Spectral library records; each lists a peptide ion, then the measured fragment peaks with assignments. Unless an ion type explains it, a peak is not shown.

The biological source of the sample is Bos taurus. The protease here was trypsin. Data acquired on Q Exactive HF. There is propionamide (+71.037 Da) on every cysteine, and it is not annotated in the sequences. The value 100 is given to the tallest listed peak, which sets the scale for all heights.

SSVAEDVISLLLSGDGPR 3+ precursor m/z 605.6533
(147.077;8) [a2]
(175.071;14) [b2]
(175.119;12) [y1]
(183.114;8) [int. IS-H2O]
(201.124;15) [int. IS]
(256.128;27) [b3-H2O]
(274.141;13) [b3]
(316.114;19) [int. AED]
(329.193;75) [y3]
(501.242;50) [y5]
(588.273;100) [y6]
(670.300;14) [b7-H2O]
(688.307;12) [b7]
(701.357;82) [y7]
(814.442;41) [y8]
(870.415;23) [b9-H2O]
Confidence: 99%

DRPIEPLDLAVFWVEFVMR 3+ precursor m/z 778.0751
(175.119;29) [y1]
(201.122;15) [int. LD-CO]
(229.119;16) [int. LD]
(306.159;35) [y2]
(326.170;28) [int. PLD]
(468.743;31) [b8++]
(525.284;45) [b9++]
(552.295;34) [y4]
(560.804;41) [b10++]
(610.336;13) [b11++]
(611.315;31) [b5]
(681.341;51) [y5]
(780.409;61) [y6]
(936.479;98) [b8]
(966.480;89) [y7]
(1113.553;100) [y8]
(1120.597;64) [b10]
(1212.626;31) [y9]
(1219.658;29) [b11]
(1366.726;36) [b12]
Confidence: 99%

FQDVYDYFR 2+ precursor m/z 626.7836
(120.081;100) [immonium F]
(136.075;27) [immonium Y]
(175.119;13) [y1]
(244.094;7) [int. QD]
(259.107;14) [b2-NH3]
(276.134;17) [b2]
(305.160;6) [y2-NH3]
(322.188;6) [y2]
(391.162;13) [b3]
(485.251;16) [y3]
(544.243;10) [y8-H2O++]
(600.280;6) [y4]
(763.336;25) [y5]
(862.401;12) [y6]
(977.438;45) [y7]
(1088.476;7) [y8-NH3]
Confidence: 99%